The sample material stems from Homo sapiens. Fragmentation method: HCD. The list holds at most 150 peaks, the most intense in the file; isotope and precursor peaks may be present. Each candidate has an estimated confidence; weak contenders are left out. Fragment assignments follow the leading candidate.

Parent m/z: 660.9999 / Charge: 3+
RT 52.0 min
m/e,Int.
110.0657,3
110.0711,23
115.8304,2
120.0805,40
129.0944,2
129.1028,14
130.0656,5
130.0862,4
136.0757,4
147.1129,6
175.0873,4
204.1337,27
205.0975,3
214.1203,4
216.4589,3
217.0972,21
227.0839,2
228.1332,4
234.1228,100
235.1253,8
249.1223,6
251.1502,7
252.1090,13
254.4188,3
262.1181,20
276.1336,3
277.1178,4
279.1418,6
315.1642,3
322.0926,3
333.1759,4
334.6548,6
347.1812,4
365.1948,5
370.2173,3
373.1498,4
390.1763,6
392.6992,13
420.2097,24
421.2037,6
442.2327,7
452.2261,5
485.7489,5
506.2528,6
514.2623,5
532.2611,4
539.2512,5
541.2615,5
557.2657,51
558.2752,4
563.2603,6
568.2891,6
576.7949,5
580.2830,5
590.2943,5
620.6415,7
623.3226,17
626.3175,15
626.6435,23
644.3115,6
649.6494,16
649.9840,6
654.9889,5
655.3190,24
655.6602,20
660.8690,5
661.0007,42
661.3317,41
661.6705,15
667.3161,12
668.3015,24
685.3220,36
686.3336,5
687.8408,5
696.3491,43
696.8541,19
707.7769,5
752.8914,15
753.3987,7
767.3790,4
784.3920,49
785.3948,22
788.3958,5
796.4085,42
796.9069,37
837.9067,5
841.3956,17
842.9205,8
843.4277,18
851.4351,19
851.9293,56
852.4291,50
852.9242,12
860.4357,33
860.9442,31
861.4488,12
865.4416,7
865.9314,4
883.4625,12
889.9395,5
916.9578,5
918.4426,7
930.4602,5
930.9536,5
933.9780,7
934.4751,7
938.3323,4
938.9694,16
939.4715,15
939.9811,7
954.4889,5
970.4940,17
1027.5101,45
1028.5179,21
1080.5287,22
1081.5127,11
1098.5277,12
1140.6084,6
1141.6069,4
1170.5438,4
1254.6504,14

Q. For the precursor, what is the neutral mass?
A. A neutral mass of 1979.978 Da follows from (m/z − 1.00728) × 3.

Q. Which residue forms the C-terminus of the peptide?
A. Lysine, symbol K.

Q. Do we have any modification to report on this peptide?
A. The answer is no.

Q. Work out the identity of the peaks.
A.
  110.0711 imm. H
  120.0805 imm. F
  129.1028 y1-H2O
  130.0862 y1-NH3
  147.1129 y1
  204.1337 y2
  228.1332 int. NI
  234.1228 a2
  235.1253 a2 isotope
  251.1502 int. LH
  252.1090 int. HN
  262.1181 b2
  276.1336 int. FQ
  279.1418 y5++
  315.1642 y3-H2O
  333.1759 y3
  334.6548 y6-NH3++
  365.1948 int. LHN
  373.1498 b3-NH3
  390.1763 b3
  392.6992 y7++
  420.2097 y4
  421.2037 b7++
  442.2327 y8++
  452.2261 int. SLHN
  485.7489 y9++
  506.2528 b9++
  514.2623 y10++
  539.2512 y5-H2O
  541.2615 b10-NH3++
  557.2657 y5
  590.2943 b5
  654.9889 parent-H2O+++
  655.3190 parent-NH3+++
  661.0007 parent+++
  661.3317 parent+++ isotope
  661.6705 parent+++ 2nd isotope
  667.3161 y6-H2O
  668.3015 y6-NH3
  685.3220 y6
  687.8408 y13-NH3++
  696.3491 y13++
  696.8541 y13++ isotope
  752.8914 y14++
  753.3987 y14++ isotope
  767.3790 y7-NH3
  784.3920 y7
  785.3948 y7 isotope
  796.4085 y15++
  796.9069 y15++ isotope
  841.3956 b7
  851.4351 y16-H2O++
  851.9293 y16-NH3++
  852.4291 y16-NH3++ isotope
  852.9242 y16-NH3++ 2nd isotope
  860.4357 y16++
  860.9442 y16++ isotope
  861.4488 y16++ 2nd isotope
  865.4416 y8-H2O
  883.4625 y8
  933.9780 y17++
  934.4751 y17++ isotope
  954.4889 b8
  970.4940 y9
  1027.5101 y10
  1028.5179 y10 isotope
  1080.5287 b10-H2O
  1081.5127 b10-NH3
  1098.5277 b10
  1140.6084 y11
  1141.6069 y11 isotope
  1254.6504 y12

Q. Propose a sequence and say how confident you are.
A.
- NFQSLHNIGSVVQHSEGK [0.99]

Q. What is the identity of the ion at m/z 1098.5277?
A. The identity of the m/z 1098.5277 peak is b10: the first 10 residues (NFQSLHNIGS), charge 1+.

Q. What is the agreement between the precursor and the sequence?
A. The theoretical m/z is 661.0011, which gives an error of -1.7 ppm.

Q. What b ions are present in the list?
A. b2, b3, b5, b7, b8, b9 and b10.